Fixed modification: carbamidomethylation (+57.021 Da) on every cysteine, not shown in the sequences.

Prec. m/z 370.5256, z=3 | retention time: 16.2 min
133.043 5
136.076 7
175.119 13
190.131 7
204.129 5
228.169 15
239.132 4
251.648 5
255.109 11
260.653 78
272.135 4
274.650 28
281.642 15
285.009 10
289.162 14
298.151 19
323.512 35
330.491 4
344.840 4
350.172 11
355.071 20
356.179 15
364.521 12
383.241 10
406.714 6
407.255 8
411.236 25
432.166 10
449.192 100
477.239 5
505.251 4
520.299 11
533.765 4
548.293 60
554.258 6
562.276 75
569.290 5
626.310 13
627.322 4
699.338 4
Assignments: y1 175.119, y2 289.162, y3 449.192, y4 562.276, y4^2 281.642, y5 699.338, y5^2 350.172, y6^2 406.714, y7^3 323.512, b2 298.151, b3 411.236, b4 548.293, b4^2 274.650, y2-NH3 272.135, y3-NH3 432.166, a3 383.241, a4 520.299, p-H2O^3 364.521, Imm-C(cam) 133.043
Top candidate: [Delta:H(2)C(2)]-DRLHLCNR
Reliability: 85%
Modifications: an acetaldehyde adduct on the N-terminus | Calculated mass: 1108.5560 Da | Explained intensity: 66% | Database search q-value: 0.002 | Protein match: Kazal-like domain-containing protein (LOC102149479, A0A9L0S0X5) | Observed mass: 1108.555 Da

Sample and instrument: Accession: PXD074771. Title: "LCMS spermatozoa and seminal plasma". Biological source: Equus caballus. Paired proteomic comparison of seminal plasma and spermatozoa fractions obtained from the same ejaculates of adult stallions. The aim is to compare abundance-based functional specialization between the two semen compartments. Experimental condition: material: spermatozoa (semen pellet). The digesting enzyme was trypsin. Acquisition: HCD on Q Exactive HF.